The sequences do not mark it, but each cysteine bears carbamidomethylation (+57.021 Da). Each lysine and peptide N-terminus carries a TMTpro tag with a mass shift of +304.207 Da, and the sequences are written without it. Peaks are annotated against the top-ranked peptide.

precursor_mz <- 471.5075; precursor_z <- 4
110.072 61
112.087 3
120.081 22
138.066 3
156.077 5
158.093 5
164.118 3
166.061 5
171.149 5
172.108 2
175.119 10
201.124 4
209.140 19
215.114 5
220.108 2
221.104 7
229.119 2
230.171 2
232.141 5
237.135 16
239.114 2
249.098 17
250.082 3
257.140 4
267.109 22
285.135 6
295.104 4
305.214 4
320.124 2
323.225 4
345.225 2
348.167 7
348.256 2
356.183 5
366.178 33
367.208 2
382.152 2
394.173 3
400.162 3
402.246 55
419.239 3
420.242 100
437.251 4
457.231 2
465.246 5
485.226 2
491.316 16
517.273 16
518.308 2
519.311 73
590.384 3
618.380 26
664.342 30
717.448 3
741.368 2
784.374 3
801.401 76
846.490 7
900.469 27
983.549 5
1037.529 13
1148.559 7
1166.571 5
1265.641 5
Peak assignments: {"175.119": "y1 +R", "232.141": "y2 +G", "345.225": "y3 +L", "402.246": "y4 +G", "517.273": "y5 +D", "664.342": "y6 +F", "801.401": "y7 +H", "900.469": "y8 +V", "1037.529": "y9 +H", "1166.571": "y10 +Q[+0.9840]", "1265.641": "y11 +V", "420.242": "b1 +D", "519.311": "b2 +V", "618.380": "b3 +V", "717.448": "b4 +V", "846.490": "b5 +Q[+0.9840]", "983.549": "b6 +H", "158.093": "y1-NH3", "215.114": "y2-NH3", "784.374": "y7-NH3", "1148.559": "y10-H2O", "491.316": "a2", "590.384": "a3", "201.124": "int VQ[+0.9840]-CO", "209.140": "int HV-CO", "229.119": "int VQ[+0.9840]", "237.135": "int HV", "239.114": "int Q[+0.9840]H-CO", "257.140": "int HF-CO", "267.109": "int Q[+0.9840]H", "285.135": "int HF", "320.124": "int FDG", "366.178": "int VQ[+0.9840]H", "400.162": "int HFD", "465.246": "int VVQ[+0.9840]H", "110.072": "immonium H", "112.087": "immonium R-NH3", "120.081": "immonium F", "305.214": "cleaved tag"}
Ranking:
#1 DVVVQ[+0.9840]HVHFDGLGR (0.99)
Modified residues: deamidation on Q5
Calculated mass: 1882.0022 Da
Error: -0.7 ppm
Explained intensity: 88%
Bond coverage: 13 of 13
Protein: Sorting and assembly machinery component 50 homolog (SAMM50, Q9Y512)
Protein positions: 44-57
Neutral mass: 1882.001 Da

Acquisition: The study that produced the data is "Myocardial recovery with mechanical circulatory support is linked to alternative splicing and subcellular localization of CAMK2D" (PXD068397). The origin of the sample is Homo sapiens. Cleaved with trypsin. Which instrument? Q Exactive HF-X. Fragment peaks have been charge-reduced to 1+ wherever their charge could be determined.